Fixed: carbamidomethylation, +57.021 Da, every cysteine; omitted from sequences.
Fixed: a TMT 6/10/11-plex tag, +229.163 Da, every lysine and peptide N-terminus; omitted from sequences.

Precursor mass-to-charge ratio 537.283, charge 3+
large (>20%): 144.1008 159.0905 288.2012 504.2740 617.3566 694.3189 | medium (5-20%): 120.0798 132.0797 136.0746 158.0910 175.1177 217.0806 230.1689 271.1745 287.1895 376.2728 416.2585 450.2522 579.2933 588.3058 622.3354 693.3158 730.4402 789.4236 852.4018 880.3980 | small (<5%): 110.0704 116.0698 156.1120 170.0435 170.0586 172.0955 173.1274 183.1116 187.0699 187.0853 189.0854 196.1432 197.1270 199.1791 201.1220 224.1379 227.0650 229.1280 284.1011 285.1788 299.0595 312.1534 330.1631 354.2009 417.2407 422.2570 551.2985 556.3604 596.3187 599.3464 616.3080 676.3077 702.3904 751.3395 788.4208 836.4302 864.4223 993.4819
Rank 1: GYEDWLLSEIR
Reliability: almost certain
Calculated mass: 1608.8351 Da; Share of listed intensity explained: 73%; Cleavages seen: 10 of 10; Order not fixed by the main ion series: none
Explained peaks:
b4	694.3189
immonium W	159.0905
y5	617.3566
y4	504.2740
y2	288.2012
y1	175.1177
b5	880.3980
y6	730.4402
b3	579.2933
a5	852.4018
cleaved tag	230.1689
b2	450.2522
y2-NH3	271.1745
immonium Y	136.0746
SE internal	217.0806
y1-NH3	158.0910
b1	287.1895
LSE-H2O internal	312.1534
a3	551.2985
y5-H2O	599.3464
LS-CO internal	173.1274
y3	417.2407
a2	422.2570
LS-H2O internal	183.1116
LSE internal	330.1631
b6	993.4819
LS internal	201.1220
SE-CO internal	189.0854
b4-H2O	676.3077

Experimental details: Digestion was done with trypsin. Tandem mass spectra were obtained by HCD.